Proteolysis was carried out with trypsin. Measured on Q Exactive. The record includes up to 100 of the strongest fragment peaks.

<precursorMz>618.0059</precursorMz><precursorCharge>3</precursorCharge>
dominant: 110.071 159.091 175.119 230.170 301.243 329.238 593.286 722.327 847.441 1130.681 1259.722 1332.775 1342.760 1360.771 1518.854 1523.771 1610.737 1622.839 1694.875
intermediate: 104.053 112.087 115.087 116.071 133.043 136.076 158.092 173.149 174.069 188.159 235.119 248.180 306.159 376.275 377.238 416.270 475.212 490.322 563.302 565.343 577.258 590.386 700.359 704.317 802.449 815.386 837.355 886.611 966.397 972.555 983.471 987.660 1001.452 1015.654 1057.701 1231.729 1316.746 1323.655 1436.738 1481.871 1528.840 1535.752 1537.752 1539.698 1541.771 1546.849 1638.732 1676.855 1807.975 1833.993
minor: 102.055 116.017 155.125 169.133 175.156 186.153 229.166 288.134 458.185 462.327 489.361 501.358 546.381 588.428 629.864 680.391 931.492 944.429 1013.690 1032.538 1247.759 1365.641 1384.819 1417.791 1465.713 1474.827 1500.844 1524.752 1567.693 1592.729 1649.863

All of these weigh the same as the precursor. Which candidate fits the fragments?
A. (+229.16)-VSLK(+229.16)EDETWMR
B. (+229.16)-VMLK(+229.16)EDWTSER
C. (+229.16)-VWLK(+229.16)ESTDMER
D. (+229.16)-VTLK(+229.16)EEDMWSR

It is A, (+229.16)-VSLK(+229.16)EDETWMR. The matched b and y ions number 17 for A, 4 for B, 4 for C and 3 for D.

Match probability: 0.99
Assigned peaks: 102.055 E immonium | 104.053 M immonium | 112.087 R-NH3 immonium | 158.092 y1-NH3 | 159.091 W immonium | 175.119 y1 | 230.170 intact tag | 288.134 TW internal | 301.243 a1 | 306.159 y2 | 329.238 b1 | 416.270 b2 | 475.212 y3-NH3 | 501.358 a3 | 593.286 y4 | 704.317 y5-H2O | 722.327 y5 | 837.355 y6 | 886.611 b4 | 966.397 y7 | 987.660 a5 | 1015.654 b5 | 1130.681 b6 | 1231.729 a7 | 1259.722 b7 | 1323.655 y8 | 1332.775 a8 | 1342.760 b8-H2O | 1360.771 b8 | 1436.738 y9 | 1518.854 a9 | 1523.771 y10 | 1528.840 b9-H2O | 1546.849 b9